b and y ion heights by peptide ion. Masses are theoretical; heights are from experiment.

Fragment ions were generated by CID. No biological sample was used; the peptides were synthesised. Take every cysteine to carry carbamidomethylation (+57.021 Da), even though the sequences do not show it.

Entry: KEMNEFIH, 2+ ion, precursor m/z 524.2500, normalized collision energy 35
> 156.077  304 y1
> 252.118  4 b4^2+
> 258.145  33 b2
> 269.161  83 y2
> 273.140  1 y4^2+
> 316.639  3 b5^2+
> 330.161  3 y5^2+
> 389.185  40 b3
> 390.173  17 b6^2+
> 416.229  136 y3
> 446.715  6 b7^2+
> 460.203  12 y7^2+
> 503.228  47 b4
> 545.272  50 y4
> 632.271  88 b5
> 659.315  118 y5
> 779.339  119 b6
> 790.355  417 y6
> 892.423  999 b7
> 919.398  595 y7

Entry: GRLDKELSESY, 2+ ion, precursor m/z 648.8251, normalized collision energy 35
> 182.081  2 y1
> 214.130  16 b2
> 269.113  54 y2
> 327.214  28 b3
> 350.193  8 b6^2+
> 398.156  55 y3
> 428.208  24 y7^2+
> 442.241  58 b4
> 450.251  216 b8^2+
> 485.188  134 y4
> 514.772  83 b9^2+
> 542.264  73 y9^2+
> 558.288  999 b10^2+
> 570.336  47 b5
> 598.272  86 y5
> 620.314  425 y10^2+
> 699.378  34 b6
> 727.314  6 y6
> 812.462  72 b7
> 855.409  90 y7
> 899.495  33 b8
> 970.436  21 y8
> 1028.537  49 b9
> 1083.520  31 y9
> 1115.569  50 b10

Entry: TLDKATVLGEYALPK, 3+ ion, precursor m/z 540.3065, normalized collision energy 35
> 214.647  1 y4^2+
> 215.139  85 b2
> 244.166  206 y2
> 265.153  1 b5^2+
> 296.179  18 y5^2+
> 315.676  5 b6^2+
> 330.166  11 b3
> 357.250  164 y3
> 360.700  14 y6^2+
> 365.211  77 b7^2+
> 389.211  203 y7^2+
> 421.753  433 b8^2+
> 428.287  111 y4
> 445.753  544 y8^2+
> 450.263  121 b9^2+
> 458.261  34 b4
> 495.287  37 y9^2+
> 514.785  185 b10^2+
> 529.298  15 b5
> 545.811  2 y10^2+
> 581.329  10 y11^2+
> 591.350  277 y5
> 596.316  79 b11^2+
> 630.346  62 b6
> 631.835  121 b12^2+
> 645.377  21 y12^2+
> 688.377  102 b13^2+
> 702.890  984 y13^2+
> 720.393  210 y6
> 729.414  577 b7
> 736.903  20 b14^2+
> 759.432  43 y14^2+
> 777.414  999 y7
> 842.498  172 b8
> 890.498  96 y8
> 899.520  29 b9
> 989.567  3 y9
> 1028.562  27 b10
> 1090.614  1 y10
> 1161.651  3 y11
> 1191.626  1 b11
> 1262.663  12 b12
> 1375.747  1 b13

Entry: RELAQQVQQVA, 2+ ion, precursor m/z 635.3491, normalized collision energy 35
> 189.123  7 y2
> 286.151  7 b2
> 317.182  17 y3
> 363.698  2 b6^2+
> 399.235  17 b3
> 413.233  8 b7^2+
> 445.241  39 y4
> 470.272  32 b4
> 477.262  28 b8^2+
> 541.291  319 b9^2+
> 544.309  18 y5
> 590.825  999 b10^2+
> 598.331  48 b5
> 672.367  21 y6
> 726.389  40 b6
> 800.426  16 y7
> 825.458  130 b7
> 871.463  11 y8
> 953.516  72 b8
> 984.547  5 y9
> 1081.575  36 b9
> 1113.590  1 y10
> 1180.643  1 b10

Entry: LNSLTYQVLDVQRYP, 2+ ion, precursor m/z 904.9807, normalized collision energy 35
> 279.134  30 y2
> 315.166  5 b3
> 428.250  8 b4
> 435.235  97 y3
> 529.298  5 b5
> 559.304  6 y9^2+
> 563.294  210 y4
> 640.835  7 y10^2+
> 662.362  110 y5
> 691.359  13 y11^2+
> 692.361  26 b6
> 765.917  363 b13^2+
> 777.389  239 y6
> 791.417  213 y13^2+
> 820.420  52 b7
> 847.449  999 b14^2+
> 848.439  48 y14^2+
> 890.473  145 y7
> 919.488  25 b8
> 989.541  55 y8
> 1032.572  93 b9
> 1117.600  54 y9
> 1147.599  52 b10
> 1246.668  108 b11
> 1280.663  49 y10
> 1374.726  63 b12
> 1381.711  54 y11
> 1494.795  5 y12
> 1530.828  162 b13
> 1693.891  8 b14

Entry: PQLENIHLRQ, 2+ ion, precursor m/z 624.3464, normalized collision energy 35
> 226.119  245 b2
> 303.178  191 y2
> 339.203  118 b3
> 390.727  13 y6^2+
> 416.262  271 y3
> 455.249  2 y7^2+
> 468.245  110 b4
> 473.261  9 b8^2+
> 511.791  105 y8^2+
> 551.312  999 b9^2+
> 553.320  505 y4
> 575.820  94 y9^2+
> 582.288  75 b5
> 666.405  118 y5
> 695.372  161 b6
> 780.448  252 y6
> 832.431  181 b7
> 909.490  260 y7
> 945.515  189 b8
> 1022.574  519 y8
> 1101.616  81 b9
> 1150.633  15 y9

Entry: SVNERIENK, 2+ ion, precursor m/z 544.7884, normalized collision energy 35
> 187.108  61 b2
> 252.145  5 y4^2+
> 261.156  415 y2
> 293.651  3 b5^2+
> 301.151  22 b3
> 330.195  8 y5^2+
> 350.193  2 b6^2+
> 390.198  41 y3
> 394.717  25 y6^2+
> 430.193  40 b4
> 451.738  472 y7^2+
> 471.736  24 b8^2+
> 501.272  86 y8^2+
> 503.282  83 y4
> 586.294  125 b5
> 659.383  171 y5
> 699.378  157 b6
> 788.426  65 y6
> 828.421  999 b7
> 902.469  325 y7
> 942.464  300 b8

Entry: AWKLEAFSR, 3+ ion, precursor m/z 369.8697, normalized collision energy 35
> 131.579  5 y2^2+
> 175.119  56 y1
> 193.613  3 b3^2+
> 205.113  83 y3^2+
> 240.632  76 y4^2+
> 250.155  11 b4^2+
> 258.124  203 b2
> 262.151  221 y2
> 314.676  165 b5^2+
> 350.195  91 b6^2+
> 361.695  262 y6^2+
> 386.219  16 b3
> 409.219  279 y3
> 423.729  515 b7^2+
> 425.743  999 y7^2+
> 467.245  10 b8^2+
> 480.257  185 y4
> 499.303  47 b4
> 518.782  731 y8^2+
> 609.299  23 y5
> 628.345  47 b5
> 699.382  59 b6
> 722.383  34 y6
> 850.478  3 y7

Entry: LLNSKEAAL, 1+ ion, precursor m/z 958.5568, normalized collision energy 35
> 341.218  17 b3
> 428.250  36 b4
> 531.314  31 y5
> 556.345  85 b5
> 618.346  55 y6
> 685.388  265 b6
> 732.389  77 y7
> 756.425  406 b7
> 827.462  999 b8
> 845.473  27 y8

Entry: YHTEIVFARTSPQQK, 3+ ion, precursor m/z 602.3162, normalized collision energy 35
> 202.119  3 y3^2+
> 266.114  2 b4^2+
> 275.171  19 y2
> 294.161  5 y5^2+
> 301.130  308 b2
> 344.685  8 y6^2+
> 372.190  7 b6^2+
> 402.177  27 b3
> 403.230  18 y3
> 458.254  13 y8^2+
> 481.243  41 b8^2+
> 500.283  50 y4
> 531.220  39 b4
> 581.322  127 y10^2+
> 587.315  132 y5
> 637.864  39 y11^2+
> 644.304  43 b5
> 653.333  32 b11^2+
> 688.362  37 y6
> 702.386  268 y12^2+
> 743.372  24 b6
> 752.910  999 y13^2+
> 765.889  63 b13^2+
> 821.439  83 y14^2+
> 829.918  88 b14^2+
> 844.464  15 y7
> 890.441  12 b7
> 915.501  9 y8
> 961.478  166 b8
> 1062.569  13 y9
> 1117.579  3 b9
> 1161.637  9 y10
> 1274.722  3 y11
> 1305.659  2 b11
> 1530.770  1 b13